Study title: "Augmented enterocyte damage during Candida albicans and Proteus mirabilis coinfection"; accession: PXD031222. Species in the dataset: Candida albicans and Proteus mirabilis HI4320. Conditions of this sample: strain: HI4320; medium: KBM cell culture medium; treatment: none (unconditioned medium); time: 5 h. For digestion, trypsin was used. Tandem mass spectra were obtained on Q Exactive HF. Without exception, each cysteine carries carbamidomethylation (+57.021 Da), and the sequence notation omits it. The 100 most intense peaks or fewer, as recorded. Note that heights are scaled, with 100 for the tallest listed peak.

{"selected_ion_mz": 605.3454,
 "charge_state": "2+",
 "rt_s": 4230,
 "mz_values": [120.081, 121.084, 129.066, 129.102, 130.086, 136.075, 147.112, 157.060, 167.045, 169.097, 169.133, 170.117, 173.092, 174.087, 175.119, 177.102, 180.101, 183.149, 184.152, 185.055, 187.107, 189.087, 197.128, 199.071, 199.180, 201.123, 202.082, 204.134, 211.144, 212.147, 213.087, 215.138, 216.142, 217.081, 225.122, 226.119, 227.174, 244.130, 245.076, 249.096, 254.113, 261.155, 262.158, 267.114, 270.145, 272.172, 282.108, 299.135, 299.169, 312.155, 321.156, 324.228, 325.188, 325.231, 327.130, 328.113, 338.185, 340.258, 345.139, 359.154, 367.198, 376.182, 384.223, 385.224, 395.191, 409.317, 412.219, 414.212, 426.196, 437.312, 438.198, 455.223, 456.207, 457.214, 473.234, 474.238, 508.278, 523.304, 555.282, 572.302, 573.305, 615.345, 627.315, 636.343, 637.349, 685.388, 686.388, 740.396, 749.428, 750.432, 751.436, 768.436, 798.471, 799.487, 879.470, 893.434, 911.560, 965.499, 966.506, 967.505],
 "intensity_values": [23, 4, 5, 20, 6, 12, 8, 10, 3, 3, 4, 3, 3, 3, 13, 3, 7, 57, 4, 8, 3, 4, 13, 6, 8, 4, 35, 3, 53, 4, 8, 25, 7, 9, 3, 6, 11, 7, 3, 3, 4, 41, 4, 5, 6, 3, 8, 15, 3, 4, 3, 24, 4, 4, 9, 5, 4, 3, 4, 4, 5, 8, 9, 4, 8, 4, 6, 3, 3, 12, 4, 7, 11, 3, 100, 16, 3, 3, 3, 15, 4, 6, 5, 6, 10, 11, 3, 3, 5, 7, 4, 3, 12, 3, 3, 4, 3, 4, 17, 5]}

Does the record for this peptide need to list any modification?
Nope.

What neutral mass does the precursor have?
Taking the proton mass 1.00728 off the m/z and then multiplying by 2 gives 1208.676 Da.

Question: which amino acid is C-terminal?
Lysine (K)

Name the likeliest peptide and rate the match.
{"SNPLIIVPDNK": "99%"}

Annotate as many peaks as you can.
m/z 129.102: y1-H2O
m/z 130.086: y1-NH3
m/z 147.112: y1
m/z 174.087: a2
m/z 185.055: b2-NH3
m/z 202.082: b2
m/z 244.130: y2-NH3
m/z 261.155: y2
m/z 262.158: y2 M+1
m/z 282.108: b3-NH3
m/z 299.135: b3
m/z 312.155: internal VPD
m/z 324.228: internal PLI
m/z 325.188: internal NPL
m/z 325.231: internal PLI M+1
m/z 327.130: internal PDN
m/z 340.258: internal LII
m/z 359.154: y3-NH3
m/z 376.182: y3
m/z 384.223: a4
m/z 385.224: a4 M+1
m/z 395.191: b4-NH3
m/z 412.219: b4
m/z 426.196: internal VPDN
m/z 437.312: internal PLII
m/z 455.223: y4-H2O
m/z 456.207: y4-NH3
m/z 457.214: y4-NH3 M+1
m/z 473.234: y4
m/z 474.238: y4 M+1
m/z 508.278: b5-NH3
m/z 555.282: y5-NH3
m/z 572.302: y5
m/z 573.305: y5 M+1
m/z 685.388: y6
m/z 686.388: y6 M+1
m/z 798.471: y7
m/z 911.560: y8

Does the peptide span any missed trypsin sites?
There are none.

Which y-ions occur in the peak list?
y1, y2, y3, y4, y5, y6, y7 and y8.

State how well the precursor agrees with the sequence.
With a calculated m/z of 605.3455, the error comes to -0.2 ppm.

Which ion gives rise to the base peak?
m/z 473.234 is identified as y4, representing the last 4 residues (PDNK), charge 1+.